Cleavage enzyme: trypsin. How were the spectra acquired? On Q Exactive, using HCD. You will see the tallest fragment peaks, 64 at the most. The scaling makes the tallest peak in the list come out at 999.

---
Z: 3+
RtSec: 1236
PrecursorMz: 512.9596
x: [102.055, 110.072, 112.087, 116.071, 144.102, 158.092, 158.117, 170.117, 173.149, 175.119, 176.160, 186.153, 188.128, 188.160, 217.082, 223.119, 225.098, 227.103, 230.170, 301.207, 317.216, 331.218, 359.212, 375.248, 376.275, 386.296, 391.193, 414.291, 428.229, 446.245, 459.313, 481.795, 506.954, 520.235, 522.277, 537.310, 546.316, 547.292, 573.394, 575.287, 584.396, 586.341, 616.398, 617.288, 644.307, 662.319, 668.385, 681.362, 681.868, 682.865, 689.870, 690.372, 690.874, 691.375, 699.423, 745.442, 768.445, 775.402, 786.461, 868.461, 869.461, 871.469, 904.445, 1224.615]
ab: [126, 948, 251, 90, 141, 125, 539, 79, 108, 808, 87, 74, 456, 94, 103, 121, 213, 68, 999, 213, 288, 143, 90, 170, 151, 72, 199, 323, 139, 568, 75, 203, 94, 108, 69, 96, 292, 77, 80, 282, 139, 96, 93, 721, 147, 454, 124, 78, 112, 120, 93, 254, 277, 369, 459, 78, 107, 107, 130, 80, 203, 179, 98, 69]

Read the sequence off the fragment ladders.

Precursor: m/z 512.9596; charge: 3+; neutral mass: 1535.857 Da.

b series, reading in from the N-terminus, initial value a proton (1.007):
b1 331.218: +330.211 = T with the terminal +229.16
b2 446.245: +115.027 = D
b3 575.287: +129.042 = E
b4 662.319: +87.032 = S
b5 775.402: +113.083 = L/I
b6 904.445: +129.043 = E
Last b ion to MH+ minus water: 614.41 = a stretch that the mass alone does not identify

Together the steps give (tmt)-TDESLE<gap 614.41>, with each open stretch written as its mass. Any L could be I.

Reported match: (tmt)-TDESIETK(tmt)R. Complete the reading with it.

Gap 614.41 -> TK(tmt)R (614.407)
The peptide's calculated mass is 1535.856 Da.

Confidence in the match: very strong
Labelled peaks: 230.17 -> whole tag | 175.12 -> y(1) | 446.25 -> b(2) | 662.32 -> b(4) | 546.32 -> y(7)(2+) | 317.22 -> y(3)(2+) | 575.29 -> b(3) | 112.09 -> imm(R-17) | 481.80 -> y(6)(2+) | 644.31 -> b(4)-18 | 331.22 -> b(1) | 102.06 -> imm(E) | 158.09 -> y(1)-17 | 775.40 -> b(5) | 904.45 -> b(6) | 537.31 -> y(7)-18(2+) | 506.95 -> precursor-18(3+) | 616.40 -> y(3)-17 | 745.44 -> y(4)-17 | 547.29 -> a(3)
Likely also present: (tmt)-ALVADSHPESER, charge 3, m/z 513.94; its peaks: 391.19 -> y(3) | 414.29 -> b(2) | 520.24 -> y(4) | 584.40 -> b(4) | 617.29 -> y(5) | 699.42 -> b(5) | 786.46 -> b(6)